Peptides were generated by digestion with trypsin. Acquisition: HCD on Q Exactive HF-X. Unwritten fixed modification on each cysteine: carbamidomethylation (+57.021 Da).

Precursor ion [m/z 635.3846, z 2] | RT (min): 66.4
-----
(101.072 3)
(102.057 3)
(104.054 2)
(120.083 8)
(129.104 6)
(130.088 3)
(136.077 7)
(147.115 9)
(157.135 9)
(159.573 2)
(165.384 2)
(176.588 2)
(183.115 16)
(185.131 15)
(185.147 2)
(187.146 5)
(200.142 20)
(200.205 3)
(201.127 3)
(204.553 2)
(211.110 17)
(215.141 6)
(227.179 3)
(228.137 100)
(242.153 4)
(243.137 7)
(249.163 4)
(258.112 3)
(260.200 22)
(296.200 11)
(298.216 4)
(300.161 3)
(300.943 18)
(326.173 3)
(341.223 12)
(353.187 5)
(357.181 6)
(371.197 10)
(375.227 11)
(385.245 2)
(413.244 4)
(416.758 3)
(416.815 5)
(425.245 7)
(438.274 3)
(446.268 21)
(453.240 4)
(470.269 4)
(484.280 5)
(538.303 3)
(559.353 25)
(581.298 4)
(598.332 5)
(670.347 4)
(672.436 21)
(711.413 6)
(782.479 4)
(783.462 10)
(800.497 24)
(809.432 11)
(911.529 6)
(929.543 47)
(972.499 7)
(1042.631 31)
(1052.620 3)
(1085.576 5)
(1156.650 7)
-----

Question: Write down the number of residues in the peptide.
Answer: 11 residues long.

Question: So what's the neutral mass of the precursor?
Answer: 1268.755 Da, from (m/z − 1.00728) × 2.

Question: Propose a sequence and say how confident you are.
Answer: LNIEQIIADLK [firm, 99%]

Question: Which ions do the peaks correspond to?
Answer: imm(Q) 101.072, imm(E) 102.057, y1-H2O 129.104, y1-NH3 130.088, y1 147.115, IA-CO internal 157.135, IA internal 185.131, a2 200.142, b2-NH3 211.110, IE-CO internal 215.141, II internal 227.179, b2 228.137, QI internal 242.153, IE internal 243.137, EQ internal 258.112, y2 260.200, IIA internal 298.216, IAD internal 300.161, b3 341.223, IEQ-H2O internal 353.187, NIE internal 357.181, IEQ internal 371.197, y3 375.227, IIAD internal 413.244, y4 446.268, b4-NH3 453.240, b4 470.269, IEQI internal 484.280, y5 559.353, b5-NH3 581.298, b5 598.332, y6 672.436, b6 711.413, y7-H2O 782.479, y7 800.497, y8-H2O 911.529, y8 929.543, y9 1042.631

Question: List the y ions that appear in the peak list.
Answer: y1, y2, y3, y4, y5, y6, y7, y8 and y9.

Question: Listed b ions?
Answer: b2, b3, b4, b5 and b6.

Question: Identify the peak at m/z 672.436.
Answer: Ion y6 is the peak at m/z 672.436: the last 6 residues (IIADLK), charge 1+.

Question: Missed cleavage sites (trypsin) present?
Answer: No.